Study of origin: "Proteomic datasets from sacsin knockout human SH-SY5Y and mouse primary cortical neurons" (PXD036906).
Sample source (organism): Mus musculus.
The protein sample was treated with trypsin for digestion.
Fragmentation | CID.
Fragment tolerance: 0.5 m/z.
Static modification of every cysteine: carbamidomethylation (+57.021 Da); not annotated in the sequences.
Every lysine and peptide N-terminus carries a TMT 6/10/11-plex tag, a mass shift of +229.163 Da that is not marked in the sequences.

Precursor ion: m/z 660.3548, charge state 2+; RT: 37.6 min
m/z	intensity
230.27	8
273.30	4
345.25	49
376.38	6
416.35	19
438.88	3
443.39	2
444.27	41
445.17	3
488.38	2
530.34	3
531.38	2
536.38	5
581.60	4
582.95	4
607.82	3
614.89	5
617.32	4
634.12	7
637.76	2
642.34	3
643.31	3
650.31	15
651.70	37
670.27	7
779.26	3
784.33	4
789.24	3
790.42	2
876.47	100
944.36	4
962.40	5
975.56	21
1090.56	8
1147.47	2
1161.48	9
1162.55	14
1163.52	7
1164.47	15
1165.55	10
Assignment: DVPENCK
Estimated probability: 0.99
Mods: only the fixed ones
Elemental formula: C50[13C]8H96N12[15N]2O18S
Monoisotopic mass: 1318.6957 Da
Backbone bonds with an ion: 6 of 6
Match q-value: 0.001
Species: Mus musculus
Observed mass: 1318.695 Da
Explained peaks: y5 876.47, b1 345.25, b2 444.27, precursor-H2O²⁺ 651.70, y6 975.56, a2 416.35, y3 650.31, b4 670.27, y1 376.38, y2 536.38, b5 784.33, b6 944.36, a4 642.34, b2 isotope 445.17, y4 779.26, y5²⁺ 438.88, y6²⁺ 488.38